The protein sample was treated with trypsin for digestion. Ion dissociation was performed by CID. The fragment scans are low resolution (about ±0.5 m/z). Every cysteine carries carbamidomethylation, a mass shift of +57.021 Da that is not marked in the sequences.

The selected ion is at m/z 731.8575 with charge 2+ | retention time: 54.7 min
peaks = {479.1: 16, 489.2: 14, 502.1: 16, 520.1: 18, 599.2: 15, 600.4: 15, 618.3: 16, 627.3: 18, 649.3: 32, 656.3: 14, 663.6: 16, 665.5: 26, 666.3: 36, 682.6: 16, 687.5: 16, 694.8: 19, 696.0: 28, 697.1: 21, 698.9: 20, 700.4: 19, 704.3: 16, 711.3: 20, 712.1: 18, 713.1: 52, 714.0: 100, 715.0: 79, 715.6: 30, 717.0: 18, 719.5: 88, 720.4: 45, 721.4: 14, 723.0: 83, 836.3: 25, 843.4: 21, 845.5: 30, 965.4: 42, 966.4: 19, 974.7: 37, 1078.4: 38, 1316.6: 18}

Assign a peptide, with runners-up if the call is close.
AEAILESMEGGDIK (firm)

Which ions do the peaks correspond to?
489.2: y5, 618.3: y6, 627.3: b6, 723.0: p-H2O^2, 836.3: y8, 845.5: b8, 965.4: y9, 966.4: y9 13C, 1078.4: y10, 1316.6: b13

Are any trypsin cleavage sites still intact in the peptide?
No missed cleavages.

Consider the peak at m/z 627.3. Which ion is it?
m/z 627.3 is identified as b6, representing the first 6 residues (AEAILE), charge 1+.